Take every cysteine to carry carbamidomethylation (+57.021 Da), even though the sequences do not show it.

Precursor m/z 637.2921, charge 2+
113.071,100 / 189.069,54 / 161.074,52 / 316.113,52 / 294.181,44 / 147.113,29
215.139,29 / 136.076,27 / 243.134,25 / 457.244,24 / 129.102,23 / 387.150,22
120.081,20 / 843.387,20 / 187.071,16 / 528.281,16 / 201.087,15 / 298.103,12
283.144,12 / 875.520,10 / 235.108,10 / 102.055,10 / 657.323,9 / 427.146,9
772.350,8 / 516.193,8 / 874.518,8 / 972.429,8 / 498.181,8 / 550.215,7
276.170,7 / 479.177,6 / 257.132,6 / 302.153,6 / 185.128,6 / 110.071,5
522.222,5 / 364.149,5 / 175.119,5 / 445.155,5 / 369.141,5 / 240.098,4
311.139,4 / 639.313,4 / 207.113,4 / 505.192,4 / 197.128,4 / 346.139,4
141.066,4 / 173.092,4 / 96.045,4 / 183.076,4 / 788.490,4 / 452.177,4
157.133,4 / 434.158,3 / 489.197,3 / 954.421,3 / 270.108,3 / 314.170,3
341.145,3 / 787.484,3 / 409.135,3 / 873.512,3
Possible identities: {"GMLEADEAYFK": 0.99}
Calculated mass: 1272.5696 Da
Error: +0.0 ppm
Share of listed intensity explained: 57%
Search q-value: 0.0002
Protein: Fructose-bisphosphate aldolase (FBA1, P14540)
Location: 122-132
Protein's organism: Saccharomyces cerevisiae
Precursor neutral mass: 1272.570 Da
Order taken from the database: G1-M2
Fragment assignments: 147.113 -> y1 | 294.181 -> y2 | 457.244 -> y3 | 528.281 -> y4 | 657.323 -> y5 | 772.350 -> y6 | 843.387 -> y7 | 972.429 -> y8 | 189.069 -> b2 | 302.153 -> b3 | 129.102 -> y1-H2O | 276.170 -> y2-H2O | 639.313 -> y5-H2O | 954.421 -> y8-H2O | 161.074 -> a2 | 298.103 -> int EAD-H2O | 314.170 -> int LEA | 316.113 -> int EAD | 346.139 -> int EAY-H2O | 364.149 -> int EAY | 387.150 -> int ADEA | 445.155 -> int EADE | 479.177 -> int DEAY | 102.055 -> imm(E) | 120.081 -> imm(F) | 136.076 -> imm(Y)

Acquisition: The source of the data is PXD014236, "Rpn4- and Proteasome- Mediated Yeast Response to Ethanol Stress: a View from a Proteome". Sample organism: Saccharomyces cerevisiae. Conditions of this sample: medium: YPD. The protein sample was treated with trypsin for digestion. Instrument used: Q Exactive HF.